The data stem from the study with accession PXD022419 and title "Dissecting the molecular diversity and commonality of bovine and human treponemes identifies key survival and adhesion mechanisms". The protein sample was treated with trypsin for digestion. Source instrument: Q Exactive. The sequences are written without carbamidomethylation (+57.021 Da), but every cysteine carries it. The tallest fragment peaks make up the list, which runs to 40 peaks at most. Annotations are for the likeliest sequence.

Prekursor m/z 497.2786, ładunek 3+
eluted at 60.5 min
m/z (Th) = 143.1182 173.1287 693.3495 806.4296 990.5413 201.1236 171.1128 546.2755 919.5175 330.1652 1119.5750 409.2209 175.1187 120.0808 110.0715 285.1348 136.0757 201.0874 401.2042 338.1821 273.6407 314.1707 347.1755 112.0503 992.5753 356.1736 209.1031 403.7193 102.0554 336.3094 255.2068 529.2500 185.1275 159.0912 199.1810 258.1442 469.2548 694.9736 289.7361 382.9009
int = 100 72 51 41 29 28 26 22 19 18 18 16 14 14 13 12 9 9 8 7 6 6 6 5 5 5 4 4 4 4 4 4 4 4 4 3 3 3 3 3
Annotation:
ion	m/z
y(1)	175.12
y(2)	338.18
y(3)	409.22
y(4)	546.28
y(4)++	273.64
y(5)	693.35
y(5)++	347.18
y(6)	806.43
y(6)++	403.72
y(7)	919.52
y(8)	990.54
y(9)	1119.58
b(2)	171.11
b(3)	258.14
y(4)-NH3	529.25
a(2)	143.12
internal SL-CO	173.13
internal AL	185.13
internal EA	201.09
internal SL	201.12
internal HA	209.10
internal FH	285.13
internal LEA	314.17
internal SLE	330.17
internal FHA	356.17
internal SLEA	401.20
internal IFHA	469.25
imm E	102.06
imm H	110.07
imm F	120.08
imm Y	136.08
Possible peptides:
1) AVSLEALIFHAYR [very strong, 99%]
Modifications: none | Calculated monoisotopic mass: 1488.8089 Da | Precursor mass error: +3.4 ppm | Intensity explained: 94% | Cleavages seen: 11 of 12 | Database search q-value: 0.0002 | From protein: HTH OST-type domain-containing protein (TPE_2335, S6A919) | Observed mass: 1488.814 Da | Order not shown by the fragments: A1-V2